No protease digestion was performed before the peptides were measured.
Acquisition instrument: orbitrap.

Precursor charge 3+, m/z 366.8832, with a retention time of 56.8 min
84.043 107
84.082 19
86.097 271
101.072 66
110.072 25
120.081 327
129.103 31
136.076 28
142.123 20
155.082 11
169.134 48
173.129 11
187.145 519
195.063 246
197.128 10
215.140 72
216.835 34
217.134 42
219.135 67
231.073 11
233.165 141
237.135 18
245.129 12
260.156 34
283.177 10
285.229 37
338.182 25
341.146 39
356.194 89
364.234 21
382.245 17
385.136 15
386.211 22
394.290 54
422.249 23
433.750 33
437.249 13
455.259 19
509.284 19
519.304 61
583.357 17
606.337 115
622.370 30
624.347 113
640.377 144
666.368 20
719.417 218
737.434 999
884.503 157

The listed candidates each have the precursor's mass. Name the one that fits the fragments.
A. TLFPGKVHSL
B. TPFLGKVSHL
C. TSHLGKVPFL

Answer: A, TLFPGKVHSL. Matched b and y ions by option: 8 for A, 4 for B and 1 for C.

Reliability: 0.99
Interpreted peaks:
  219.135 y2
  356.194 y3
  455.259 y4
  583.357 y5
  640.377 y6
  737.434 y7
  884.503 y8
  215.140 b2
  338.182 y3-18
  437.249 y4-18
  283.177 y5-18^2+
  622.370 y6-18
  719.417 y7-18
  433.750 y8-18^2+
  197.128 b2-18
  187.145 a2
  155.082 int(PG)
  217.134 int(FP-28)
  237.135 int(VH)
  245.129 int(FP)
  382.245 int(PGKV)
  422.249 int(GKVH)
  519.304 int(PGKVH)
  606.337 int(PGKVHS)
  84.082 immonium K-17
  86.097 immonium L/I
  110.072 immonium H
  120.081 immonium F